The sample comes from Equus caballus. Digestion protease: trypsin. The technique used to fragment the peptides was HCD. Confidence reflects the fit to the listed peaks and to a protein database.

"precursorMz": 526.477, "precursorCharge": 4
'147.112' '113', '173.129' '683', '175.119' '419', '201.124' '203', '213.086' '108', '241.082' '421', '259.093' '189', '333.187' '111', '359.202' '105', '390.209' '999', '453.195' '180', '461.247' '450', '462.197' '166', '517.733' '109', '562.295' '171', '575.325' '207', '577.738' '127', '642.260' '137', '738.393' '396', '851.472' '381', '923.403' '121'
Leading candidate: EHSRQEEEEEEETAGASR (confidence 0.90)
Formula: C81H127N27O39
Calculated mass: 2101.8784 Da
Bonds covered: 7 of 17
From protein: Chromogranin-A (CHGA, Q9XS63)
Protein positions: 286-303
Protein's organism: Equus caballus
Residues the ladder does not order: E1-E9, A16-S17
Ion assignments: 175.119: y1+, 241.082: EE-H2O internal, 259.093: EE internal, 333.187: y3+, 390.209: y4+, 461.247: y5+, 562.295: y6+, 577.738: b9++, 642.260: b10++